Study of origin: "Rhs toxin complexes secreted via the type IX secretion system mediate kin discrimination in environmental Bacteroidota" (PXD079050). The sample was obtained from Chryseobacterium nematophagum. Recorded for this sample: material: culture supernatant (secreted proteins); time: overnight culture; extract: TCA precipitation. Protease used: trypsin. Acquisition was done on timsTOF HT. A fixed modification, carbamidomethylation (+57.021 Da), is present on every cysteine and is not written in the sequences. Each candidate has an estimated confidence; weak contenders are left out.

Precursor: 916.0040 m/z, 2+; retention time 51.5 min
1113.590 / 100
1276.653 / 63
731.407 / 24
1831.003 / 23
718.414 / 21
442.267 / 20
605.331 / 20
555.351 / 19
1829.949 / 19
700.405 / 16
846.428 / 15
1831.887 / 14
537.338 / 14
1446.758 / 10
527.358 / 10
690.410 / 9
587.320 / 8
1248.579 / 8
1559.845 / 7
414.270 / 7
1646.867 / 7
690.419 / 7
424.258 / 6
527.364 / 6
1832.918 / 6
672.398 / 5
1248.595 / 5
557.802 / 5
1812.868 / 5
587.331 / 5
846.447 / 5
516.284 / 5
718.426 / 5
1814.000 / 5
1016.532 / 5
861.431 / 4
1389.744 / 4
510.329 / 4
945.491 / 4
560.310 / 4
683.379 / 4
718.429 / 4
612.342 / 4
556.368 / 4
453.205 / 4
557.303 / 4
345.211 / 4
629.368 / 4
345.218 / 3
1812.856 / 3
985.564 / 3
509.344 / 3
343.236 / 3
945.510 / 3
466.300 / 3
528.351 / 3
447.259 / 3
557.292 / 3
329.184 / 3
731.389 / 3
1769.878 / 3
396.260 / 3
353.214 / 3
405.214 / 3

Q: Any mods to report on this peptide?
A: No modification to report.

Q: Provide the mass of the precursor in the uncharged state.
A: Result 1829.993 Da; calc: (m/z − 1.00728) × 2.

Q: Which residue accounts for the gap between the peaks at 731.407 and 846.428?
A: They sit 115.021 apart, and that matches aspartate (D) (residue mass 115.027).

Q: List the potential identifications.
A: IASLGIYPAVDPLASTSR - 99%

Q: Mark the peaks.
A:
329.184	internal-ASLG
414.270	a5
424.258	b5-H2O
442.267	b5
447.259	internal-LGIY
527.358	a6
537.338	b6-H2O
555.351	b6
557.292	internal-PLASTS
557.303	y11(2+)
690.419	a7
700.405	b7-H2O
718.414	b7
731.407	y7
846.428	y8
945.491	y9
985.564	b10
1016.532	y10
1113.590	y11
1276.653	y12
1389.744	y13
1446.758	y14
1559.845	y15
1646.867	y16
1831.003	precursor

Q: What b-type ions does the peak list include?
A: b5, b6, b7 and b10.

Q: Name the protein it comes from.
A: ATP synthase subunit beta (atpD, A0A3M7TGU0), residues 363 to 380.

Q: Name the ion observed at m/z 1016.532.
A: The identity of the m/z 1016.532 peak is y10: the last 10 residues (AVDPLASTSR), charge 1+.